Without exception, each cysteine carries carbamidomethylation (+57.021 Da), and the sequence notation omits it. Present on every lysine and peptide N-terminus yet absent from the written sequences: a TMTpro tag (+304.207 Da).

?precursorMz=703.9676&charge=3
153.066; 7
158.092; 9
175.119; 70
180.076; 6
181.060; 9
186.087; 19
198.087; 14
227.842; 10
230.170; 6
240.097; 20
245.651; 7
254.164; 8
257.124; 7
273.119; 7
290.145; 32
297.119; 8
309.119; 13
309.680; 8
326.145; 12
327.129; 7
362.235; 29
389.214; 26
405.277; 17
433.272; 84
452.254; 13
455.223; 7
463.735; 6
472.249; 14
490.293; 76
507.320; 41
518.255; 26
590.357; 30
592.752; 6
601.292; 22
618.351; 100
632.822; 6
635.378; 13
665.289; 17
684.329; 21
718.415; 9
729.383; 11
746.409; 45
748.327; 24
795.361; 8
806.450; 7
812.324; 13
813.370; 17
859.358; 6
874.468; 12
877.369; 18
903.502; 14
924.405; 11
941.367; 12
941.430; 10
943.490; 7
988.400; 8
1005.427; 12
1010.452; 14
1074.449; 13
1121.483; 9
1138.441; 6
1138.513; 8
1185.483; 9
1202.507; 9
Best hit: GAGQQQS(+79.97)QEM(+15.99)M(+15.99)EVDR [99%]
Mods: phosphorylation on S7, oxidation on M10 and oxidation on M11 | Elemental formula: C73[13C]7H134N23[15N]2O35PS2 | Precursor mass error: -0.9 ppm | Matched intensity: 64% | Backbone bonds with an ion: 13 of 14 | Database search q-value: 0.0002 | Protein: Protein phosphatase 1 regulatory subunit 7 (PPP1R7, Q15435) | Position in protein: 6-20 | Residues whose order the peaks leave open: S7-Q8
Fragment annotation: 158.092: y1-NH3 | 175.119: y1 | 186.087: internal GQ | 257.124: internal QQ | 273.119: y2-NH3 | 290.145: y2 | 362.235: b1 | 389.214: y3 | 405.277: a2 | 433.272: b2 | 490.293: b3 | 518.255: y4 | 590.357: a4 | 601.292: y5-CH4SO | 618.351: b4 | 665.289: y5 | 718.415: a5 | 729.383: b5-NH3 | 746.409: b5 | 748.327: y6-CH4SO | 812.324: y6 | 874.468: b6 | 877.369: y7-CH4SO | 941.367: y7 | 943.490: b7-H3PO4 | 1005.427: y8-CH4SO | 1138.441: y9-H3PO4

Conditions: Sample: Homo sapiens. Sample details: method: TMTpro 18-plex, Orbitrap HCD MS2. The protease here was trypsin. Fragment ions were generated by HCD.